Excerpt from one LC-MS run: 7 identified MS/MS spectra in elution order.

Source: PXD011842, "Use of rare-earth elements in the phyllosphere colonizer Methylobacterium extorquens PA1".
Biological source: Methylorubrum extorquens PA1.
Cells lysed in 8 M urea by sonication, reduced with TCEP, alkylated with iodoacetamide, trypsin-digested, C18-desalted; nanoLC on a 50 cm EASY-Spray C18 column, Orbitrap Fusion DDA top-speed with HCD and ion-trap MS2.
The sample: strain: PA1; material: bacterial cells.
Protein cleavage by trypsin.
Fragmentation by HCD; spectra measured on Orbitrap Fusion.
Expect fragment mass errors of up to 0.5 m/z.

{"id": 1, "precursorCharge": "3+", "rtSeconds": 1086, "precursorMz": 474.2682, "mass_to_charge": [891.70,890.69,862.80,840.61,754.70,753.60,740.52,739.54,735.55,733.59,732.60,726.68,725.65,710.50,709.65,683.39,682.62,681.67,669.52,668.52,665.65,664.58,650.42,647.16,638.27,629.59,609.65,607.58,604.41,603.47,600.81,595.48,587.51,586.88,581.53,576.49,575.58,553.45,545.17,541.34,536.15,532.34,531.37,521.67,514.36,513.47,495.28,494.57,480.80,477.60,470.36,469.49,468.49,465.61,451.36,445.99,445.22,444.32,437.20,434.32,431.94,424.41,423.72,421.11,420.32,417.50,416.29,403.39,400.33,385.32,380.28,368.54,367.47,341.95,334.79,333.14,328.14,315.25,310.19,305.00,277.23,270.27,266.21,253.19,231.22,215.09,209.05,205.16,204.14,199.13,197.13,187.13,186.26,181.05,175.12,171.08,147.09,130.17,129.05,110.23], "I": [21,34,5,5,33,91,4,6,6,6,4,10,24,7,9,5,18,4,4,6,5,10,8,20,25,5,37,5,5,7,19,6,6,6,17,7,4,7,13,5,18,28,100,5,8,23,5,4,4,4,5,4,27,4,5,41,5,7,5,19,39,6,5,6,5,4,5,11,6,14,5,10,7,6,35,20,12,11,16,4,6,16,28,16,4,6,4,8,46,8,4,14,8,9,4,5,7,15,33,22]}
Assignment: IRPTITAHPTEGK, confident
Annotation:
- imm(H), 110.23
- y2-H2O, 186.26
- y2, 204.14
- b2, 270.27
- y3-H2O, 315.25
- y6^2+, 334.79
- b3, 367.47
- b7-H2O^2+, 368.54
- y4-H2O, 416.29
- y4, 434.32
- b8^2+, 445.99
- b4-NH3, 451.36
- y5-H2O, 513.47
- y5, 531.37
- y5 isotope, 532.34
- b10-H2O^2+, 536.15
- b10^2+, 545.17
- y11^2+, 576.49
- b5, 581.53
- b11^2+, 609.65
- b12^2+, 638.27
- b6-H2O, 664.58
- b6-H2O isotope, 665.65
- y6, 668.52
- b6, 682.62
- y7, 739.54
- b7, 753.60
- b7 isotope, 754.70
- y8, 840.61
- b8, 890.69
- b8 isotope, 891.70

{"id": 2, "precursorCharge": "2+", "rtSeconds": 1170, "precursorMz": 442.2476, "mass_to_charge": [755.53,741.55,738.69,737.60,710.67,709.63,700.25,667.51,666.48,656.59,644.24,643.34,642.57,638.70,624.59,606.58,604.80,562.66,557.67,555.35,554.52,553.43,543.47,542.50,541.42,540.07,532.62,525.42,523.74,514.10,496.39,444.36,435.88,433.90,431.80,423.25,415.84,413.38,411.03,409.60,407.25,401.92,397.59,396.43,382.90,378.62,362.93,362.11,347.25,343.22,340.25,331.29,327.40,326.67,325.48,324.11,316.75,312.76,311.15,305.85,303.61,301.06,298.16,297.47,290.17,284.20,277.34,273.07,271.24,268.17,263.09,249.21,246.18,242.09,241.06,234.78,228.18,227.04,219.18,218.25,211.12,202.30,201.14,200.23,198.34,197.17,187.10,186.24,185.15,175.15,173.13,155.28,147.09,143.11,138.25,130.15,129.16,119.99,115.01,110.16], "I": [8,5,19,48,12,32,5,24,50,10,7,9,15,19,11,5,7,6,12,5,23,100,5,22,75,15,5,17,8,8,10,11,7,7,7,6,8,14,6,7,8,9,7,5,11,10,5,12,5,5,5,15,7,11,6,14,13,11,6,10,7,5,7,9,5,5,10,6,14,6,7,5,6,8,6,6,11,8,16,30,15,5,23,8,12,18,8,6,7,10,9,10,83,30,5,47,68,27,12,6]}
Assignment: AAVTPPEAK, confident
Annotation:
- y1-H2O, 129.16
- b2, 143.11
- y1, 147.09
- y2-H2O, 200.23
- y2, 218.25
- b4, 343.22
- y3, 347.25
- y4, 444.36
- y5, 541.42
- y5 isotope, 542.50
- y6, 642.57
- b7, 666.48
- b7 isotope, 667.51
- b8, 737.60
- b8 isotope, 738.69
- y7, 741.55

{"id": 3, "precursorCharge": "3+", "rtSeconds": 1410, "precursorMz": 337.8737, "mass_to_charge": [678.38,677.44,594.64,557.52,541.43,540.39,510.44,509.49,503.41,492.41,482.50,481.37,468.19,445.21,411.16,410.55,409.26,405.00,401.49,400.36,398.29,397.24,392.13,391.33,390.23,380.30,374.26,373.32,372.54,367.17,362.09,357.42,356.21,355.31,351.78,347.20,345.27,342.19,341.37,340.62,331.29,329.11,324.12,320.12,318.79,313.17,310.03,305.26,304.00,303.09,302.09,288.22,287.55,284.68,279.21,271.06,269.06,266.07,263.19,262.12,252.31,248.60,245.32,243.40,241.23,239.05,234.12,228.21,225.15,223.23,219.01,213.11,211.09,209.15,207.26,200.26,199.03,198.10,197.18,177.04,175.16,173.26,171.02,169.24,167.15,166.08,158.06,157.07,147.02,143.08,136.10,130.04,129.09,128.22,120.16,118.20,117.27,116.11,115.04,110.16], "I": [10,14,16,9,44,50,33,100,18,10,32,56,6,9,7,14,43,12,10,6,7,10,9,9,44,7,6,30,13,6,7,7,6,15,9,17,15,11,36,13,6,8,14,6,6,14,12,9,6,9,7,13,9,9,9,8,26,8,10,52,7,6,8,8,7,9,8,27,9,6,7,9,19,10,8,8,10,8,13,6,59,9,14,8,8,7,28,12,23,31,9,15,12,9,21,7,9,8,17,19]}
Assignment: ARLPAIQSR, confident
Annotation:
- y1, 175.16
- b2, 228.21
- y4^2+, 252.31
- y2, 262.12
- b3, 341.37
- y3, 390.23
- y3 isotope, 391.33
- y4, 503.41
- b5, 509.49
- b5 isotope, 510.44

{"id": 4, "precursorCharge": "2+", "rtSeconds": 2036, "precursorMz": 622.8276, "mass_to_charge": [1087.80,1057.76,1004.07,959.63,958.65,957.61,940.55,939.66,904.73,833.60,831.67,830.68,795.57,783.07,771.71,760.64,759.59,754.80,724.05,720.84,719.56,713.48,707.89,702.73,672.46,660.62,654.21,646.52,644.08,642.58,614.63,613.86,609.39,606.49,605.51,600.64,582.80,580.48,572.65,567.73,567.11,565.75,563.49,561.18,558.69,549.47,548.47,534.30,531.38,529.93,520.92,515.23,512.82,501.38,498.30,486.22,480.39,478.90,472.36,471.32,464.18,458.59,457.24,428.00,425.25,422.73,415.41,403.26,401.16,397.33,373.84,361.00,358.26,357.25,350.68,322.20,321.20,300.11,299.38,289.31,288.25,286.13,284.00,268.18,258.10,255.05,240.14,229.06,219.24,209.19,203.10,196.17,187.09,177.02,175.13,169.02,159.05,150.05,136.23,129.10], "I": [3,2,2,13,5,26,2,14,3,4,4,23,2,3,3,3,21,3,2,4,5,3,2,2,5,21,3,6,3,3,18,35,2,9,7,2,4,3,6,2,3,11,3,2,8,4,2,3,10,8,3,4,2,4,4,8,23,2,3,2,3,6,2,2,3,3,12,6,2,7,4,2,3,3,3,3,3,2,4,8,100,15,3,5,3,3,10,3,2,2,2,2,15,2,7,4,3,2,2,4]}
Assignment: EGVEAVEKDIR, confident
Annotation:
- a2, 159.05
- b2-H2O, 169.02
- y1, 175.13
- b2, 187.09
- b3-H2O, 268.18
- b3, 286.13
- y2, 288.25
- b4-H2O, 397.33
- y3, 403.26
- b4, 415.41
- y8^2+, 480.39
- b5, 486.22
- y4, 531.38
- parent-H2O^2+, 613.86
- y5, 660.62
- y6, 759.59
- y6 isotope, 760.64
- y7, 830.68
- y7 isotope, 831.67
- b9-H2O, 939.66
- b9, 957.61
- b9 isotope, 958.65
- y8, 959.63

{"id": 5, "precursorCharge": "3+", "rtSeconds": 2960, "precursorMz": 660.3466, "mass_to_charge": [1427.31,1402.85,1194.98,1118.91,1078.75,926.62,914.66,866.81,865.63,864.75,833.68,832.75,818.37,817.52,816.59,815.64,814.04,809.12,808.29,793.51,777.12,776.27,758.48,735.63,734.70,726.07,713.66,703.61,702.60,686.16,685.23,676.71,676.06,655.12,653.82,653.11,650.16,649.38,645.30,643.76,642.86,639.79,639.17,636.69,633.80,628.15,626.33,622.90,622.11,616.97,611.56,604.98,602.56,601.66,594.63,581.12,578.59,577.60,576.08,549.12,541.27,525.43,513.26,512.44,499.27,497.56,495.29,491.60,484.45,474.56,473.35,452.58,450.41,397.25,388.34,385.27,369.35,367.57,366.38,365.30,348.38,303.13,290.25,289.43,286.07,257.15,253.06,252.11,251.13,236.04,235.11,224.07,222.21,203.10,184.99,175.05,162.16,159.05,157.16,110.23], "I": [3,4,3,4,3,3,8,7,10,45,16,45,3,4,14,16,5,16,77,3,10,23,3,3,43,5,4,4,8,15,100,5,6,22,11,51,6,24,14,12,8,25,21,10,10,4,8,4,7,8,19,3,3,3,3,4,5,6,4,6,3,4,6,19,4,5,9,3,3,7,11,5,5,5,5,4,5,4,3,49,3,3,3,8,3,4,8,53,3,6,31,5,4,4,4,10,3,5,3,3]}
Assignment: NHLFVPGPTNIPDRVM[Oxidation]R, probable
Annotation:
- imm(H), 110.23
- y1, 175.05
- b2-NH3, 235.11
- b2, 252.11
- y4^2+, 289.43
- b3-NH3, 348.38
- b3, 365.30
- b3 isotope, 366.38
- b9-H2O^2+, 473.35
- b4-NH3, 495.29
- b4, 512.44
- b4 isotope, 513.26
- y4, 577.60
- b5, 611.56
- y11^2+, 636.69
- y12^2+, 685.23
- y13^2+, 734.70
- y14^2+, 808.29
- y15^2+, 864.75
- b13, 1402.85

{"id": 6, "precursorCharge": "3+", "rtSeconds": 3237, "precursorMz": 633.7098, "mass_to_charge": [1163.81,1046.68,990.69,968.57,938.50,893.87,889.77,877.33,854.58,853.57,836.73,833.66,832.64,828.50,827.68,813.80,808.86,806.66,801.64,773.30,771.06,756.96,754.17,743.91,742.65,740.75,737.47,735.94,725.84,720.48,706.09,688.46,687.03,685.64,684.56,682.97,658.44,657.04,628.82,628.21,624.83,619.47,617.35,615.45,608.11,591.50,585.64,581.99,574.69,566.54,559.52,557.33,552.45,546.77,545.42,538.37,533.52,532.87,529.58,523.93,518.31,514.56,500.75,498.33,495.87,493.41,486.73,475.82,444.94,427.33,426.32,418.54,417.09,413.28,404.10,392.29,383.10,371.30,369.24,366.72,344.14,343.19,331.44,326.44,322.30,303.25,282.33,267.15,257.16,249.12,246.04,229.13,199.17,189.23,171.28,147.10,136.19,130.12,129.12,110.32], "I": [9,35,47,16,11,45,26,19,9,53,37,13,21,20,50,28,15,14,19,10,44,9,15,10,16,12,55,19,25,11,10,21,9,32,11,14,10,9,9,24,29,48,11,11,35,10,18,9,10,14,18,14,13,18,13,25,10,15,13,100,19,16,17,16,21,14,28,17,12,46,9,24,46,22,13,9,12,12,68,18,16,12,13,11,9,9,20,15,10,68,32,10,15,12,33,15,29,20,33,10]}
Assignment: IGTERQPAPLVHALGIVK, confident
Annotation:
- imm(H), 110.32
- y1-H2O, 129.12
- y1, 147.10
- b2, 171.28
- y2, 246.04
- y7^2+, 369.24
- b8^2+, 427.33
- y10^2+, 523.93
- y5, 529.58
- b5, 557.33
- y11^2+, 559.52
- b11^2+, 581.99
- y12^2+, 608.11
- b6 or b13^2+, 685.64
- y7, 737.47
- b14^2+, 742.65
- b15^2+, 771.06
- b16^2+, 827.68
- y8, 836.73
- b8, 853.57
- b8 isotope, 854.58
- b17^2+, 877.33
- y17^2+, 893.87
- y10, 1046.68

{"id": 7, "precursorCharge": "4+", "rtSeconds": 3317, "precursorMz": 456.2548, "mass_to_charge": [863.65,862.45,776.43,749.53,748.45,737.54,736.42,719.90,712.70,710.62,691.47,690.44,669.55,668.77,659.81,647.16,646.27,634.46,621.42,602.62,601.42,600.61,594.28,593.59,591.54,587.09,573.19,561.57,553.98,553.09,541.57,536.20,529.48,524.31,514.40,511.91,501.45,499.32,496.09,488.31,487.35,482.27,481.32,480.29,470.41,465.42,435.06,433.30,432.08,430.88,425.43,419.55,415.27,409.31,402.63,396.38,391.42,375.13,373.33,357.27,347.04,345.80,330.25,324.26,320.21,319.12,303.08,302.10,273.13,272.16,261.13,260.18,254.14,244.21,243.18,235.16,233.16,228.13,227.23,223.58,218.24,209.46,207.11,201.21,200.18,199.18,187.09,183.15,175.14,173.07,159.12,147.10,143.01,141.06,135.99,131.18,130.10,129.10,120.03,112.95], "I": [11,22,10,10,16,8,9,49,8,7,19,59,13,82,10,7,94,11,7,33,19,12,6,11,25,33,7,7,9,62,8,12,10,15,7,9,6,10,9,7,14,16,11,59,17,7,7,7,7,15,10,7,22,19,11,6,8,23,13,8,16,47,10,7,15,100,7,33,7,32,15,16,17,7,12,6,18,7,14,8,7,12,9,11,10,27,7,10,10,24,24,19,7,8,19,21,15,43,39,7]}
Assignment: ASLLFSVGGKGDPLAHPR, confident
Annotation:
- imm(F), 120.03
- b2-H2O, 141.06
- b2, 159.12
- y1, 175.14
- b3-H2O or y2-H2O, 254.14
- y2 or b3, 272.16
- y6^2+, 345.80
- a4, 357.27
- y3, 409.31
- y4, 480.29
- y4 isotope, 481.32
- b5-H2O, 514.40
- y10^2+, 524.31
- y11^2+, 553.09
- y12^2+, 602.62
- y13^2+, 646.27
- y6, 690.44
- y6 isotope, 691.47
- y8, 862.45
- y8 isotope, 863.65